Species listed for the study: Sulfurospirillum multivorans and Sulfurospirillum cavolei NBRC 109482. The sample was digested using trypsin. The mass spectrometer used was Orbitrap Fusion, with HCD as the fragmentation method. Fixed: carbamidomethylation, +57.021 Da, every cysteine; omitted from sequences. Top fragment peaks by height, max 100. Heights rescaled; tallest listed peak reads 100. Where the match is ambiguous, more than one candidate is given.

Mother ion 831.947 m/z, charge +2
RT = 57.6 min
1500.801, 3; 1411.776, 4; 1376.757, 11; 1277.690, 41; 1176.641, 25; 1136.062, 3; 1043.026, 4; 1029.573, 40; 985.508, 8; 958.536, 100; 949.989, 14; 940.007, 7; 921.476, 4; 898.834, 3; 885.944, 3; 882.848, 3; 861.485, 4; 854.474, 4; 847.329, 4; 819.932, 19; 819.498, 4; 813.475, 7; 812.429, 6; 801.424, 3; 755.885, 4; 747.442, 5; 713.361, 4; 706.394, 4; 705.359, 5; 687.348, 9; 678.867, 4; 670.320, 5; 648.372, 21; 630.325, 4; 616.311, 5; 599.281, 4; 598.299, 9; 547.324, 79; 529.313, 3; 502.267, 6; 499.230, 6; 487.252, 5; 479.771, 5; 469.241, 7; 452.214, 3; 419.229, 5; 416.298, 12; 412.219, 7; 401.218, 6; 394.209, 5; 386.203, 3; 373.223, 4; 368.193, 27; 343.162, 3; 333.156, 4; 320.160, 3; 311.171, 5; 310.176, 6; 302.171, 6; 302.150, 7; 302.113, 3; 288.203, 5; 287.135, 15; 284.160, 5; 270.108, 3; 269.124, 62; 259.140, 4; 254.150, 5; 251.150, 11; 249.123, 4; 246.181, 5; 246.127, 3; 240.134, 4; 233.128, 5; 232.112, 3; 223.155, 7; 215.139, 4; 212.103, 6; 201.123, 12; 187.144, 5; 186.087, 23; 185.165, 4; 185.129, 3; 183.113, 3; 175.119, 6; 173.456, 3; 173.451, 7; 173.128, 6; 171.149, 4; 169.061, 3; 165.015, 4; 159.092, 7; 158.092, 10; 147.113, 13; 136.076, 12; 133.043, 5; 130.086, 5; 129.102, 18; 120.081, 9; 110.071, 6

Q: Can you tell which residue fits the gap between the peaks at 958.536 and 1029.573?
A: They sit 71.037 apart, and that matches alanine (A) (residue mass 71.037).

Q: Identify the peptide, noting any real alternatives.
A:
- NATVTFAPNVTPGFVK	99%

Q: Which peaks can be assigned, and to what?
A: 120.08 (Imm-F), 129.10 (y1-H2O+), 130.09 (y1-NH3+), 147.11 (y1+), 158.09 (a2+), 169.06 (b2-NH3+), 173.13 (TV-CO internal), 183.11 (TV-H2O internal), 186.09 (b2+), 201.12 (TV internal), 212.10 (PN internal), 246.18 (y2+), 249.12 (TF internal), 259.14 (a3+), 269.12 (b3-H2O+), 270.11 (b3-NH3+), 284.16 (TVT-H2O internal), 287.14 (b3+), 302.15 (PGF internal), 302.17 (TVT internal), 311.17 (PNV internal), 320.16 (TFA internal), 368.19 (b4-H2O+), 386.20 (b4+), 401.22 (PGFV internal), 412.22 (PNVT internal), 419.23 (VTFA internal), 469.24 (b5-H2O+), 479.77 (y9++), 487.25 (b5+), 547.32 (y5+), 616.31 (b6-H2O+), 648.37 (y6+), 687.35 (b7-H2O+), 705.36 (b7+), 747.44 (y7+), 861.49 (y8+), 958.54 (y9+), 1029.57 (y10+), 1176.64 (y11+), 1277.69 (y12+), 1376.76 (y13+)

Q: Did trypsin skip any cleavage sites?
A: Zero missed sites.

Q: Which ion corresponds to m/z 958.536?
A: m/z 958.536 is identified as y9+, representing the last 9 residues (PNVTPGFVK), charge 1+.

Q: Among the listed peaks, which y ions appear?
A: y1, y2, y5, y6, y7, y8, y9, y10, y11, y12 and y13.